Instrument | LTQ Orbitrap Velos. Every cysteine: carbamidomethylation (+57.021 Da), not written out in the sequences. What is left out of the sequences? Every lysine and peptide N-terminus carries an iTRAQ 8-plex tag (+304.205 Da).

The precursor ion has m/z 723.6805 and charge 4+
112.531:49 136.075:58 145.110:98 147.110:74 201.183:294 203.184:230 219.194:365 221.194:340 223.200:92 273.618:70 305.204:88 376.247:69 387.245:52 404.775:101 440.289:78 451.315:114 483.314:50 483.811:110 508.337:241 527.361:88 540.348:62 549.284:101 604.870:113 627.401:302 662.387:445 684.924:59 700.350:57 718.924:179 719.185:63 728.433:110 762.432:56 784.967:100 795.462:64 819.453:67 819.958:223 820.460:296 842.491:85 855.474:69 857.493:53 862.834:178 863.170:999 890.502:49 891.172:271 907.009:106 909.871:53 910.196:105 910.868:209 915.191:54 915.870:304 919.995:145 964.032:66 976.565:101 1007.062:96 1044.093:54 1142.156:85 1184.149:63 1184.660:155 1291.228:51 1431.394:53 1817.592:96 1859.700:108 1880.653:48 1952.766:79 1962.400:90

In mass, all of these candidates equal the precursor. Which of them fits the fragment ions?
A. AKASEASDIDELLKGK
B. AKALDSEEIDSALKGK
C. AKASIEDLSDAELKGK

(C)
Looking at matched b and y ions, we get 11 for A, 12 for B and 23 for C.

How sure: near certain, 99%
Peak assignments: b1 376.25; b2^2 404.78; b3^2 440.29; y1 451.32; b4^2 483.81; y2 508.34; y4^2 527.36; b5^2 540.35; b6^2 604.87; y6^2 627.40; b7^2 662.39; y7^2 684.92; b8^2 718.92; p-H2O^4 719.19; y8^2 728.43; b9^2 762.43; y9^2 784.97; b14^3 795.46; b10^2 819.96; b10^2 13C 820.46; y10^2 842.49; b11^2 855.47; y11^2 907.01; b12^2 920.00; y13^2 1007.06